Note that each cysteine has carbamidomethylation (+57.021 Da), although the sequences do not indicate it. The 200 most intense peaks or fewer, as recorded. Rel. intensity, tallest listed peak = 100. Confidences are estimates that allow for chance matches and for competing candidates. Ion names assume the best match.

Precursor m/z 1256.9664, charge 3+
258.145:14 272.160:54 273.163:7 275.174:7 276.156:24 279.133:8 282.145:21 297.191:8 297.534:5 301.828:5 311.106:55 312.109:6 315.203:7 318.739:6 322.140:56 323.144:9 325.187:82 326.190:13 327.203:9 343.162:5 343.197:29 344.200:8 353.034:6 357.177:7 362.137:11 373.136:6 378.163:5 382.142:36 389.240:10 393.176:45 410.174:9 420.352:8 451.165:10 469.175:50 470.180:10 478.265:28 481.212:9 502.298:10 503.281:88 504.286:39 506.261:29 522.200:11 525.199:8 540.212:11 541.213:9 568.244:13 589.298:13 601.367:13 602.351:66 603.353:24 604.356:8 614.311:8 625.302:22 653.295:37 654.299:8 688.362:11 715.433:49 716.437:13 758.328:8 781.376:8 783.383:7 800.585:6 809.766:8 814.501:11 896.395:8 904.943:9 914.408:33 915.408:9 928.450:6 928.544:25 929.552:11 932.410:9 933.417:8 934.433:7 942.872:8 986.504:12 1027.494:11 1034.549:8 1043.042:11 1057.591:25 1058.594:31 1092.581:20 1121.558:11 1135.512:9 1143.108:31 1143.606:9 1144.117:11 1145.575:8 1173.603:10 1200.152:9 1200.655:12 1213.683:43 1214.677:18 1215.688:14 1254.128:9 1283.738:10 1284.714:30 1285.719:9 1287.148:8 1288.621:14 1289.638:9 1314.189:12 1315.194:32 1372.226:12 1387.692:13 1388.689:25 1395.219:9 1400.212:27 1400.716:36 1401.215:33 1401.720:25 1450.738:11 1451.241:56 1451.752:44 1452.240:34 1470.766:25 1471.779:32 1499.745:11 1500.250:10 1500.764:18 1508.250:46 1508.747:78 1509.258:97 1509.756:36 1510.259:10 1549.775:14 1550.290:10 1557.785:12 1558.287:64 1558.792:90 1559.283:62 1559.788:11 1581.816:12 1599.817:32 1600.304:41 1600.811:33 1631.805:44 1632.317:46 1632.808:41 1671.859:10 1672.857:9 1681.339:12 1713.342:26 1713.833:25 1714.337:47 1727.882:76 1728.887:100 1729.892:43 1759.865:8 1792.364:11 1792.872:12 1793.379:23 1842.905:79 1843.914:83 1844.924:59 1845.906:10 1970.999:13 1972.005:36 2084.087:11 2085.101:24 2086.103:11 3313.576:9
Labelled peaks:
- 276.156: y2 +Q[Deamidated]K
- 389.240: y3 +L
- 503.281: y4 +N
- 602.351: y5 +V
- 715.433: y6 +I
- 814.501: y7 +V
- 928.544: y8 +N
- 1057.591: y9 +E
- 272.160: b3 +AIS
- 343.197: b4 +A
- 506.261: b5 +Y
- 258.145: y2-18
- 1499.745: y14-17
- 1842.905: y18-18
- 1970.999: y19-18
- 1972.005: y19-17
- 986.504: y19-17^2
- 2084.087: y20-18
- 1043.042: y20-17^2
- 1092.581: y21-17^2
- 1143.108: y22-17^2
- 1314.189: y25-18^2
- 1400.212: y27-18^2
- 1450.738: y28-18^2
- 1451.241: y28-17^2
- 1508.250: y29-18^2
- 1557.785: y30-18^2
- 1558.287: y30-17^2
- 325.187: b4-18
- 934.433: b9-18
- 315.203: a4
- 478.265: a5
- 322.140: SAY internal
- 327.203: NVI internal
- 343.162: VEN internal
- 357.177: NLQ[Deamidated] internal
- 273.163: b3 iso1
- 323.144: SAY internal iso1
- 326.190: b4-18 iso1
- 344.200: b4 iso1
- 504.286: y4 iso1
- 603.353: y5 iso1
- 604.356: y5 iso2
- 716.437: y6 iso1
- 929.552: y8 iso1
- 1058.594: y9 iso1
- 1143.606: y22-17^2 iso1
- 1144.117: y22-17^2 iso2
- 1400.716: y27-18^2 iso1
- 1401.215: y27-18^2 iso2
- 1401.720: y27-18^2 iso3
- 1451.752: y28-17^2 iso1
- 1508.747: y29-18^2 iso1
- 1509.258: y29-18^2 iso2
- 1509.756: y29-18^2 iso3
- 1558.792: y30-17^2 iso1
- 1559.283: y30-17^2 iso2
- 1559.788: y30-17^2 iso3
- 1843.914: y18-18 iso1
- 1844.924: y18-18 iso2
- 2085.101: y20-18 iso1
- 2086.103: y20-18 iso2
First choice: AISAYMVDTGDTELTVLKSGAEGSSEVENVIVNLQ[Deamidated]K
Confidence: good
Other possibilities: n/a
Modified residues: deamidation on Q35
Monoisotopic mass: 3767.8663 Da
Error: +2.9 ppm
Explained intensity: 52%
Taxon: Acetivibrio thermocellus
Observed mass: 3767.877 Da
Order not shown by the fragments: A1-S3, M6-V27, Q35-K36

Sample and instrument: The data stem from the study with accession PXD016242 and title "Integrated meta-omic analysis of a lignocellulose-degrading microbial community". Digestion: trypsin. The instrument in this experiment was Q Exactive; ions were fragmented by HCD.